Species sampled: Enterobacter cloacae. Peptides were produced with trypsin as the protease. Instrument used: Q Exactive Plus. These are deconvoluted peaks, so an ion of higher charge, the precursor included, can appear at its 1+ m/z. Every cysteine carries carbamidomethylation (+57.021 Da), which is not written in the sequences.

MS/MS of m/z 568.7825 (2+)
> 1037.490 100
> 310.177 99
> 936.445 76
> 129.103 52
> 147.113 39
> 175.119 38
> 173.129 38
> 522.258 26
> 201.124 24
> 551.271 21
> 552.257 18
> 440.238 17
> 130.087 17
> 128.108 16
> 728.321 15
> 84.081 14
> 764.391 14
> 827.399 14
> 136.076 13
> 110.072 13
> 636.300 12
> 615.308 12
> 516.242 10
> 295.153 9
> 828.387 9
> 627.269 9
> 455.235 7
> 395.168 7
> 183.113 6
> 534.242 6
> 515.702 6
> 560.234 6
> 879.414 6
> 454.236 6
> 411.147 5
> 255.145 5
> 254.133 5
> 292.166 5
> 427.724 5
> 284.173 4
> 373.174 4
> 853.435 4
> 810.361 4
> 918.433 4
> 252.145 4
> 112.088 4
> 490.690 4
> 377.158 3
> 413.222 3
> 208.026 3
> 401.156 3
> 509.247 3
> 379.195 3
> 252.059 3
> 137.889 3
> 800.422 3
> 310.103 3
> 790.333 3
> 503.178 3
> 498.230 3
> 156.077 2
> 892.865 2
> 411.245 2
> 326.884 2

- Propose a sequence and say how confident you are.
  VTGDKNPDYK, very strong, 99%

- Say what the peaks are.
  immonium K-NH3 84.081; y1-H2O 129.103; y1-NH3 130.087; immonium Y 136.076; y1 147.113; a2 173.129; b2-H2O 183.113; b2 201.124; y2-H2O 292.166; y2 310.177; b4 373.174; y4 522.258; b6 615.308; y5 636.300; y6 764.391; b8-NH3 810.361; b8 827.399; y7 879.414; y8-H2O 918.433; y8 936.445; y9 1037.490